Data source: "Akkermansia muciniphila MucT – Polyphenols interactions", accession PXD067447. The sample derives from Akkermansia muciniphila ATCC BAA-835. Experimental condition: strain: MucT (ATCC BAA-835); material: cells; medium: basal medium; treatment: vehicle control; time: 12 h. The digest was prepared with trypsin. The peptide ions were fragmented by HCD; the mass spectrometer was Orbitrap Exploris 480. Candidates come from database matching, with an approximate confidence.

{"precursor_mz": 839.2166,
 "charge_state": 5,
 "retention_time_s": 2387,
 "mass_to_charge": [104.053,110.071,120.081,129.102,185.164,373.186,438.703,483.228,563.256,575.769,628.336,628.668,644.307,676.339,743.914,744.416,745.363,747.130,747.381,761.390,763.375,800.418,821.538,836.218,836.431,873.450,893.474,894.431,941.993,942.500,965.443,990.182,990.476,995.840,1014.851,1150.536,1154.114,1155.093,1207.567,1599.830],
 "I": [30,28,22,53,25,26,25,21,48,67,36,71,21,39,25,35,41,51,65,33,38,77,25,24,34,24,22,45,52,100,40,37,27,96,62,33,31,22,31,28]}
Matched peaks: [(1599.830, "y14+"), (800.418, "y14++"), (995.840, "y27+++"), (1014.851, "y28+++"), (563.256, "b6+"), (676.339, "b7+"), (763.375, "b8+"), (894.431, "b9+"), (965.443, "b10+"), (483.228, "b10++"), (1150.536, "b12+"), (575.769, "b12++"), (1207.567, "b13+"), (129.102, "y1-H2O+"), (745.363, "b8-H2O+"), (373.186, "b8-H2O++"), (438.703, "b9-H2O++"), (104.053, "imm(M)"), (110.071, "imm(H)"), (120.081, "imm(F)")]
What it could be:
#1 HDGPGVLSMANAGPGTNGSQFFITHVPTDWLNGKHTVFGK (toss-up)